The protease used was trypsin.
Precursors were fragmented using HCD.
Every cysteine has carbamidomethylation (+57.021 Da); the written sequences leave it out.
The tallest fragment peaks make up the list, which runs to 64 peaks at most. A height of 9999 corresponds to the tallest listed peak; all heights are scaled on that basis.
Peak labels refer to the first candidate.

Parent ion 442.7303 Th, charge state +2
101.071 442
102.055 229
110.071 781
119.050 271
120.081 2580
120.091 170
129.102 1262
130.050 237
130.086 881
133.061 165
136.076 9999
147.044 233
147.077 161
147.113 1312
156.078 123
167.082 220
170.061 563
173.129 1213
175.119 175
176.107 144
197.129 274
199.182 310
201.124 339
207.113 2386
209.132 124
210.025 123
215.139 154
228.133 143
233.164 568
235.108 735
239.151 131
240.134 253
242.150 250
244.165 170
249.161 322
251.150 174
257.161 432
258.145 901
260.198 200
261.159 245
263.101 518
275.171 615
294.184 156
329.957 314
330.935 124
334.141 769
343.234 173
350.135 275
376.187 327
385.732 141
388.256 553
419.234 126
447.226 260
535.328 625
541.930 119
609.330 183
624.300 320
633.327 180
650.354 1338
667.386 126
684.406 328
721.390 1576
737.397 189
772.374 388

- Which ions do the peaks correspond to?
  101.071	imm Q
120.081	imm F
129.102	y1-H2O
130.086	y1-NH3
136.076	imm Y
147.113	y1
207.113	a2
233.164	internal FL-CO
235.108	b2
242.150	internal LQ
257.161	y2-H2O
258.145	y2-NH3
261.159	internal FL
263.101	internal DF
275.171	y2
334.141	internal ADF
350.135	b3
376.187	internal DFL
388.256	y3
447.226	internal ADFL
535.328	y4
633.327	y5-NH3
650.354	y5
721.390	y6

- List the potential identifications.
  YADFLQK, probability 99%